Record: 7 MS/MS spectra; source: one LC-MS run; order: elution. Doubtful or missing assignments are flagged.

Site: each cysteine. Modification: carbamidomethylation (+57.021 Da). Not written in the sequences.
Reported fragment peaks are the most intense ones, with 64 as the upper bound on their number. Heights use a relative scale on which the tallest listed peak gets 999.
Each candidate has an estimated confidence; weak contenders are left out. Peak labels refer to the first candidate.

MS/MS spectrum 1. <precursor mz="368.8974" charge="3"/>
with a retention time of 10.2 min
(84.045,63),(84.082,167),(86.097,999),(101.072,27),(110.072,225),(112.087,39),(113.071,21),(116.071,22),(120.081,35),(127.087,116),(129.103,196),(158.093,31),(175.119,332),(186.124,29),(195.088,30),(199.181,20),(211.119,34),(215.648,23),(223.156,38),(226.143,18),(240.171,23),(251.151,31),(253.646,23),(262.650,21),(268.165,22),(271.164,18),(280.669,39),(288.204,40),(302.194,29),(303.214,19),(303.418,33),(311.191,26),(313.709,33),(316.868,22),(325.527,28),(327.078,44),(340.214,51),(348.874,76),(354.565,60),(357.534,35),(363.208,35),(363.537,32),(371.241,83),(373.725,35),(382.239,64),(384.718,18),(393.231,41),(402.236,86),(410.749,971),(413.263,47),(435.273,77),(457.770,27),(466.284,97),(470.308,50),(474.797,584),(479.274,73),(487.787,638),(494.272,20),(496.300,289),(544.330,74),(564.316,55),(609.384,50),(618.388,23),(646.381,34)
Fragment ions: 84.082 (Imm-K-NH3); 86.097 (Imm-L/I); 110.072 (Imm-H); 112.087 (Imm-R-NH3); 129.103 (a1); 158.093 (y1-NH3); 175.119 (y1); 186.124 (y3^2+); 195.088 (internal GH); 268.165 (b2-NH3); 313.709 (y5^2+); 316.868 (y8^3+); 371.241 (y3); 373.725 (y6-NH3^2+); 382.239 (y6^2+); 402.236 (y7-NH3^2+); 410.749 (y7^2+); 466.284 (y8-NH3^2+); 470.308 (y4); 474.797 (y8^2+); 479.274 (b4); 609.384 (y5-NH3)
Match: [Carbamyl]-IKGHRVPVR
Est. probability: 0.70
Runners-up: IK[Carbamyl]GHRVPVR [0.20]
Too few site-determining ions to place the modification firmly.
Observed mass: 1103.670 Da

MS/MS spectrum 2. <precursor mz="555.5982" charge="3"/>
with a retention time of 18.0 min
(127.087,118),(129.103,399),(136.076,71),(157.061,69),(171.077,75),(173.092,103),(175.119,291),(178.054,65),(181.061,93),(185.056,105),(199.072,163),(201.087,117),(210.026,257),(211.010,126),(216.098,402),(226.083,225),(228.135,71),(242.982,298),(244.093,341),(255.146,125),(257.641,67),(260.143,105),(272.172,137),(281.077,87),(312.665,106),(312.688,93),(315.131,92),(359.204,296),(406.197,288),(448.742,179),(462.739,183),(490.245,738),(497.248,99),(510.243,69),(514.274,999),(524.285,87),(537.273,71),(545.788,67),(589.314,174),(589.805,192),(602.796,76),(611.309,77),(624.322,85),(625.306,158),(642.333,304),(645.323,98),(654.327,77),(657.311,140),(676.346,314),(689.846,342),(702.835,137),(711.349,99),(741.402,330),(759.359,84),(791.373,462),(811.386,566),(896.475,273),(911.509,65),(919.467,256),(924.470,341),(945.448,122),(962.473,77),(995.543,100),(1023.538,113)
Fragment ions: 175.119 (y1); 216.098 (a2); 226.083 (b2-H2O); 244.093 (b2); 255.146 (y2-NH3); 272.172 (y2); 315.131 (b3); 359.204 (y3); 490.245 (y4); 537.273 (y9-NH3^2+); 545.788 (y9^2+); 589.314 (y5); 602.796 (y10-NH3^2+); 611.309 (y10^2+); 676.346 (y6); 702.835 (y12-NH3^2+); 711.349 (y12^2+); 791.373 (y7); 945.448 (y8-NH3); 962.473 (y8)
Match: NEAEMKK[Carbamyl]DSVMSPR
Est. probability: 0.50
Runners-up: NEAEMK[Carbamyl]KDSVMSPR [0.40]
Too few site-determining ions to place the modification firmly.
Observed mass: 1663.773 Da

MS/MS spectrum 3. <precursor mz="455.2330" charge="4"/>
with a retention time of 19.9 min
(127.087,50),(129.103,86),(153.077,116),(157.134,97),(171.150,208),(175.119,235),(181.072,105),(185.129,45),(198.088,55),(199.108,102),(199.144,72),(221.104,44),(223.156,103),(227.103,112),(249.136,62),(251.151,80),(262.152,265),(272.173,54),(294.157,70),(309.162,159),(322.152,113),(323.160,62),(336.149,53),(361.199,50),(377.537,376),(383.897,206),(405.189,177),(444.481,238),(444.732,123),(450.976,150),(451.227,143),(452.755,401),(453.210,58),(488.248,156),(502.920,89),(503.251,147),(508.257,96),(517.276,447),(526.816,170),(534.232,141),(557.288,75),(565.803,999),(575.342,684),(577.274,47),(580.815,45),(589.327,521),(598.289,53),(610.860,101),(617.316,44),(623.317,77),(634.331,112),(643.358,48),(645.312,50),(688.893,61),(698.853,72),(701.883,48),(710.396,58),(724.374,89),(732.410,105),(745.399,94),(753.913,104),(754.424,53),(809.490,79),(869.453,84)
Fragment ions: 153.077 (a1); 175.119 (y1); 181.072 (b1); 199.108 (internal PE-CO); 227.103 (internal PE); 262.152 (y2); 294.157 (b2); 336.149 (b5-NH3^2+); 377.537 (y9^3+); 405.189 (b3-NH3); 450.976 (p-NH3^4+); 451.227 (p-NH3^4+ M+1); 452.755 (y7^2+); 488.248 (y4); 508.257 (internal IQEH); 517.276 (y8^2+); 534.232 (b4-NH3); 557.288 (y9-NH3^2+); 565.803 (y9^2+); 634.331 (y10^2+); 643.358 (internal PEFIR); 698.853 (y11^2+)
Match: [Carbamyl]-HIQEHPEFIRPESR
Est. probability: 0.85
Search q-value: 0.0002 | Observed mass: 1816.903 Da

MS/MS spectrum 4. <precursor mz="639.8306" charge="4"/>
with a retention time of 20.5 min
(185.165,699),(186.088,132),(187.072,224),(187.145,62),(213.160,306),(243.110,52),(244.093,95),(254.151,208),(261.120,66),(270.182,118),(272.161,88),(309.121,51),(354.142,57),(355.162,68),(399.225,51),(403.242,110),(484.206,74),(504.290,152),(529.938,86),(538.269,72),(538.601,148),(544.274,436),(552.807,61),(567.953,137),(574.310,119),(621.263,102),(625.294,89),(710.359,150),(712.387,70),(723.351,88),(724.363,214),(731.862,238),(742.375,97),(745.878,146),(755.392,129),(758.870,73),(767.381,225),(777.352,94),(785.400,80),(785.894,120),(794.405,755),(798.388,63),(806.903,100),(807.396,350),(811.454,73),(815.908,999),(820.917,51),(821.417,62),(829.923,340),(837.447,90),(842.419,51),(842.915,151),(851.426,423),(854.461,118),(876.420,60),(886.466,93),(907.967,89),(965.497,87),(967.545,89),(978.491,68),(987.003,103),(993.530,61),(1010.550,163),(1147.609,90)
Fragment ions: 185.165 (a2); 186.088 (internal GQ); 187.072 (internal GE); 213.160 (b2); 243.110 (internal GQG); 244.093 (internal GEG); 254.151 (internal GTI-H2O); 270.182 (b3); 272.161 (internal GTI); 355.162 (internal PAGE); 399.225 (b4); 403.242 (y3); 484.206 (internal PAGEE); 504.290 (y4); 544.274 (y15^3+); 567.953 (y16^3+); 574.310 (y10^2+); 621.263 (internal PAGEEH); 723.351 (y13-NH3^2+); 724.363 (b8-H2O); 731.862 (y13^2+); 742.375 (b8); 755.392 (y6); 758.870 (y14-NH3^2+); 767.381 (y14^2+); 806.903 (y15-H2O^2+); 807.396 (y15-NH3^2+); 815.908 (y15^2+); 837.447 (b9-H2O); 842.419 (y16-H2O^2+); 842.915 (b18-H2O^2+); 851.426 (y16^2+); 854.461 (y7); 907.967 (y17^2+); 978.491 (y19-NH3^2+); 987.003 (y19^2+); 993.530 (y9-NH3); 1010.550 (y9); 1147.609 (y10)
Match: VLGEGQGTIAPAGEEHGVVNHTGK[Carbamyl]R
Est. probability: 0.85
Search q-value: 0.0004 | Observed mass: 2555.293 Da

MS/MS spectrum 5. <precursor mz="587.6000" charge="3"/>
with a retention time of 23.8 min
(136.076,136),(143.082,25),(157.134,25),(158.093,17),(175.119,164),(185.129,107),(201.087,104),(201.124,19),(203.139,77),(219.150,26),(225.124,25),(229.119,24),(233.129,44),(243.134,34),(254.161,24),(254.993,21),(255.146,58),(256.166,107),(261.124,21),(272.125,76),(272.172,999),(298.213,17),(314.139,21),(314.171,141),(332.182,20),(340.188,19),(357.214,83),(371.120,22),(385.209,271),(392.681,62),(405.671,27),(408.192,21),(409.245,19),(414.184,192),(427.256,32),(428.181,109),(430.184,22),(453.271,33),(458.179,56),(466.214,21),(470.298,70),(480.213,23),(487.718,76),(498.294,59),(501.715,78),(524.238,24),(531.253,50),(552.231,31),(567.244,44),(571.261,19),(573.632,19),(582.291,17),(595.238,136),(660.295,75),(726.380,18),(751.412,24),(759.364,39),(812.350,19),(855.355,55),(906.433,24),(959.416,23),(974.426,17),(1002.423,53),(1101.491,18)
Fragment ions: 136.076 (Imm-Y); 158.093 (y1-NH3); 175.119 (y1); 201.124 (internal VE-CO); 229.119 (internal VE); 233.129 (internal PY-CO); 254.161 (y2-H2O); 255.146 (y2-NH3); 261.124 (internal PY); 272.172 (y2); 408.192 (internal PYF); 428.181 (b7^2+); 430.184 (a4); 458.179 (b4); 501.715 (b8^2+); 531.253 (y5); 567.244 (a5); 595.238 (b5); 660.295 (y6); 759.364 (y7); 855.355 (b7); 906.433 (y8); 974.426 (a8); 1002.423 (b8); 1101.491 (b9)
Match: [Carbamyl]-GYGHHPYFVEGSDPR
Est. probability: 0.85
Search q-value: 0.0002 | Observed mass: 1759.778 Da

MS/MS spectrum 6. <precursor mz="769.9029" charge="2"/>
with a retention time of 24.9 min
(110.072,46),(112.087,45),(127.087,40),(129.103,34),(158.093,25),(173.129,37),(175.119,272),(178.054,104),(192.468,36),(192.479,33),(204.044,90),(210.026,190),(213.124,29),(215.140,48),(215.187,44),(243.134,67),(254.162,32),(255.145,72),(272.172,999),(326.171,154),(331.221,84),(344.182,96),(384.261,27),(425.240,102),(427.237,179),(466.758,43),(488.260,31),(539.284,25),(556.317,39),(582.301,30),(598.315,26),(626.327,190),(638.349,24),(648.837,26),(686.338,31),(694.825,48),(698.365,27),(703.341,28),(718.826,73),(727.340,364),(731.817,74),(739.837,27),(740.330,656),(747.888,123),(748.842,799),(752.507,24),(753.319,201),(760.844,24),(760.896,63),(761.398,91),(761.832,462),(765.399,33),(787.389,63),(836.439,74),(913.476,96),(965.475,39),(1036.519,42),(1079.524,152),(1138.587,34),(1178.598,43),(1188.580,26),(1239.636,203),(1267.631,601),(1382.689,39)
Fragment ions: 112.087 (Imm-R-NH3); 158.093 (y1-NH3); 175.119 (y1); 215.140 (a2); 243.134 (b2); 254.162 (y2-H2O); 255.145 (y2-NH3); 272.172 (y2); 326.171 (b3-H2O); 344.182 (b3); 425.240 (b4-H2O); 427.237 (y7^2+); 539.284 (b5-H2O); 598.315 (y10^2+); 626.327 (y5); 648.837 (y11^2+); 686.338 (b6); 760.896 (p-H2O^2+); 761.398 (p-H2O^2+ M+1); 765.399 (y6-NH3); 836.439 (y7-NH3); 913.476 (b8); 965.475 (y8-NH3); 1079.524 (y9-NH3); 1138.587 (b10); 1178.598 (y10-NH3); 1239.636 (a11); 1267.631 (b11)
Match: [Formyl]-TLTVNEARPQEPR
Est. probability: 0.80
Runners-up: T[Formyl]LTVNEARPQEPR [0.05]
Too few site-determining ions to place the modification firmly.
Observed mass: 1537.791 Da

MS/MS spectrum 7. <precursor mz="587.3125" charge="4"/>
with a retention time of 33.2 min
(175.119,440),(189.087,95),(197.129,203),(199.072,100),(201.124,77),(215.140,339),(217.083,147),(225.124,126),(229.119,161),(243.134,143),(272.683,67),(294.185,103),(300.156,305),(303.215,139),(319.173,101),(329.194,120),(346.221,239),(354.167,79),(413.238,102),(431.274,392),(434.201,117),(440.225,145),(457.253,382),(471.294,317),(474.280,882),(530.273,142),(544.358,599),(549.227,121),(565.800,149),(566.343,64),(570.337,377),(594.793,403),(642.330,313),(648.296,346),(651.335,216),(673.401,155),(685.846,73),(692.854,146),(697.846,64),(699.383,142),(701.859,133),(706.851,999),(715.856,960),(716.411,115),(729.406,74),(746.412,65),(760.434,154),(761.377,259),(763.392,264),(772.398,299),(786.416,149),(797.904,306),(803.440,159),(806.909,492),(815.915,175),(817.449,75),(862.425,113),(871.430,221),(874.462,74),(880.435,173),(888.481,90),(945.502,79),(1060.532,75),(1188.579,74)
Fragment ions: 175.119 (y1); 189.087 (internal SE-CO); 199.072 (internal SE-H2O); 201.124 (internal LS); 215.140 (a2); 217.083 (internal SE); 225.124 (b2-H2O); 229.119 (internal LD); 243.134 (b2); 294.185 (y4^2+); 329.194 (y2-NH3); 346.221 (y2); 354.167 (b3-H2O); 457.253 (y3-NH3); 474.280 (y3); 570.337 (y4-NH3); 594.793 (b10^2+); 642.330 (b11-H2O^2+); 651.335 (b11^2+); 699.383 (y5-NH3); 706.851 (b12-H2O^2+); 715.856 (b12^2+); 716.411 (y5); 763.392 (b13-H2O^2+); 772.398 (b13^2+); 786.416 (y6-NH3); 803.440 (y6); 806.909 (b14-H2O^2+); 815.915 (b14^2+); 871.430 (b15-H2O^2+); 880.435 (b15^2+); 1188.579 (b10)
Match: ELEASHHRLDLELSELQK[Carbamyl]R
Est. probability: 0.90
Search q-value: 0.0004 | Observed mass: 2345.221 Da

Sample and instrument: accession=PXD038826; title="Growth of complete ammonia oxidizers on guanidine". The sample analysed here came from Candidatus Nitrospira inopinata. Protease for the digest: trypsin. Acquired on Q Exactive HF with HCD.